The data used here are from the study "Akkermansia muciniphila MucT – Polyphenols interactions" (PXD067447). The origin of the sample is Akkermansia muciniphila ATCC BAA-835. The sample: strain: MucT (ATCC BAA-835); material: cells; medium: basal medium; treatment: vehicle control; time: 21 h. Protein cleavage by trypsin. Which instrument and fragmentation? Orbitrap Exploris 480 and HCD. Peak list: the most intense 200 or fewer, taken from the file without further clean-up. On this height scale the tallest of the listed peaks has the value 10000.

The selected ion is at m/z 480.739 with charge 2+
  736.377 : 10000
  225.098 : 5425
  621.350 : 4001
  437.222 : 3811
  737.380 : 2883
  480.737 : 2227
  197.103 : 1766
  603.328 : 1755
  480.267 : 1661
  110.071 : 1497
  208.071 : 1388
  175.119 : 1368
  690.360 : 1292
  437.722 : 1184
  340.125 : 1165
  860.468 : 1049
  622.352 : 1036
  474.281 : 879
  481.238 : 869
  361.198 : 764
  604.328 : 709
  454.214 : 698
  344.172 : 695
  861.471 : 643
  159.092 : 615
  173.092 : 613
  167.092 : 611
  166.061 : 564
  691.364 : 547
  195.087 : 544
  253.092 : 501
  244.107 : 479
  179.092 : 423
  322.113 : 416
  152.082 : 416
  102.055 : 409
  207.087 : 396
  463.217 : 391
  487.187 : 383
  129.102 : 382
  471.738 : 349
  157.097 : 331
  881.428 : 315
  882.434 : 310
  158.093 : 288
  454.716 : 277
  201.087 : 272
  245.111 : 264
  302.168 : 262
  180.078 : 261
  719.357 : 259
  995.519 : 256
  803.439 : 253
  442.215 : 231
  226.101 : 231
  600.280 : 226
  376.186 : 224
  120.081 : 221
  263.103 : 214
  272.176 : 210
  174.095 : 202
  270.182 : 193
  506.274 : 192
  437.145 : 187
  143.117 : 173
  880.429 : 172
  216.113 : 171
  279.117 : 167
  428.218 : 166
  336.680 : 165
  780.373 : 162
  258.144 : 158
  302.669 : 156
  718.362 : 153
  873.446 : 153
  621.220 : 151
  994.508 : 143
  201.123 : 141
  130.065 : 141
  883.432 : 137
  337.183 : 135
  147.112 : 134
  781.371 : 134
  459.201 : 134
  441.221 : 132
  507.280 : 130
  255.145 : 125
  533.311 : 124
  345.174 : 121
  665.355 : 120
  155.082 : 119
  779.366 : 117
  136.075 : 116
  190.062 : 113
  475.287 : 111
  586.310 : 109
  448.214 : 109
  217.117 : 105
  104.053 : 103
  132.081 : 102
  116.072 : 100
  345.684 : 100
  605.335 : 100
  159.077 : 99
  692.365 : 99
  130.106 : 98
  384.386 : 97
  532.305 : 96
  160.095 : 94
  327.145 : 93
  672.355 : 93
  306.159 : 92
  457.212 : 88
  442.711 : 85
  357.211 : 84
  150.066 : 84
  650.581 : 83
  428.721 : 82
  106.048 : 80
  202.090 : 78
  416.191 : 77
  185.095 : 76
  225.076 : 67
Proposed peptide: SHDFLWR
Est. probability: 0.99
Chemical formula: C45H61N13O11; Explained intensity: 63%; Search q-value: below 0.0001; Source protein: Polyphosphate kinase-2-related domain-containing protein (Amuc_0478, B2UNU6); Position in protein: 116-122; Species: Akkermansia muciniphila; Residues the ladder does not order: none
What each peak is:
110.07  imm(H)
120.08  imm(F)
158.09  y(1)-NH3
159.09  imm(W)
160.10  imm(W) iso1
175.12  y(1)
197.10  a(2)
207.09  b(2)-H2O
225.10  b(2)
226.10  b(2) iso1
253.09  int(HD)
263.10  int(DF)
322.11  b(3)-H2O
340.13  b(3)
344.17  y(2)-NH3
345.17  y(2)-NH3 iso1
361.20  y(2)
376.19  int(DFL)
428.22  y(6)-H2O^2
428.72  y(6)-H2O^2 iso1
437.22  y(6)^2
437.72  y(6)^2 iso1
474.28  y(3)
475.29  y(3) iso1
480.74  precursor^2
481.24  precursor^2 iso1
600.28  b(5)
621.35  y(4)
622.35  y(4) iso1
718.36  y(5)-H2O
719.36  y(5)-NH3
736.38  y(5)
737.38  y(5) iso1